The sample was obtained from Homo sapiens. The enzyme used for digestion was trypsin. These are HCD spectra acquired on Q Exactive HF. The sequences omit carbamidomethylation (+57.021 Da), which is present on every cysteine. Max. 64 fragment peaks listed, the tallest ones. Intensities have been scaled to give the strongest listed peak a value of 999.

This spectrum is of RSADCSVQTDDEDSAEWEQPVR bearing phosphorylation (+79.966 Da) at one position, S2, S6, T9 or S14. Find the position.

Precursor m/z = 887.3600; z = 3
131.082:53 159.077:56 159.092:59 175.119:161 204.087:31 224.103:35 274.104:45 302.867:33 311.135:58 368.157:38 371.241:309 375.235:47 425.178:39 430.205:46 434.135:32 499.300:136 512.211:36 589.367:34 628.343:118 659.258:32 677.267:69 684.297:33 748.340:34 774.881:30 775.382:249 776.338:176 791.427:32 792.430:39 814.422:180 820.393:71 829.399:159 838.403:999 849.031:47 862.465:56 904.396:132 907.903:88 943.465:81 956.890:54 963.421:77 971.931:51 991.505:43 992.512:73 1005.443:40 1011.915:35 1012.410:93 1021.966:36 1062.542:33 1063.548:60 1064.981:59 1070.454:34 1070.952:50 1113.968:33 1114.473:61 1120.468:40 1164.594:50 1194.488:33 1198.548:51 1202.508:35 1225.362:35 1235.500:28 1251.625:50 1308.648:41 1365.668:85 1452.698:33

The ions b9 at 1005.443, b10 at 1120.468 and b11 at 1235.500 fit S14 and not T9. The modification must be on S14, not on S6, to fit b6 at 677.267, b7 at 776.338 and b8 at 904.396. On the basis of b6 at 677.267, b7 at 776.338 and b8 at 904.396, the site that fits is S14, not S2. S14 bears the modification, and the peptide is RSADCSVQTDDEDS(ph)AEWEQPVR.

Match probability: 0.99
Fragment assignments: 159.092 imm W; 175.119 y1; 274.104 internal SAD; 371.241 y3; 430.205 b4; 434.135 internal SADC; 499.300 y4; 628.343 y5; 659.258 b6-H2O; 677.267 b6; 748.340 a7; 776.338 b7; 814.422 y6; 904.396 b8; 943.465 y7; 1005.443 b9; 1120.468 b10; 1194.488 b21-H3PO4++; 1198.548 y10-H3PO4; 1235.500 b11